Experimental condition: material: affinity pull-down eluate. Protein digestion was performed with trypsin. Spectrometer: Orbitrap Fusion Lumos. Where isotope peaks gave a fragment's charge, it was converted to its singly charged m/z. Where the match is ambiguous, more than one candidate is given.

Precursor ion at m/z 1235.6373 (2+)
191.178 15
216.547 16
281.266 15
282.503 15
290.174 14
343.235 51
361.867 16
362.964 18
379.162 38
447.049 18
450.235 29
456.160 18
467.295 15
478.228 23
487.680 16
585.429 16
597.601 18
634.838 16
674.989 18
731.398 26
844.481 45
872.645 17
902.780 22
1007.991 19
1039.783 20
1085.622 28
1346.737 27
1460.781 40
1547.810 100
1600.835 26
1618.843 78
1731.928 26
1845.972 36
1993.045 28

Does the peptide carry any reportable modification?
No modification to report.

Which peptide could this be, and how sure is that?
1) YTNVFNLASNNFLQLSATEPVK: 99%

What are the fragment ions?
y3: 343.235
b3: 379.162
a4: 450.235
b4: 478.228
y7: 731.398
y8: 844.481
y10: 1085.622
y12: 1346.737
y13: 1460.781
y14: 1547.810
y15-H2O: 1600.835
y15: 1618.843
y16: 1731.928
y17: 1845.972
y18: 1993.045

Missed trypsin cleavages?
The peptide contains none.

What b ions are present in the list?
b3 and b4.

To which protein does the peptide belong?
Serine palmitoyltransferase 1 (LCB1, P25045), residues 144 to 165.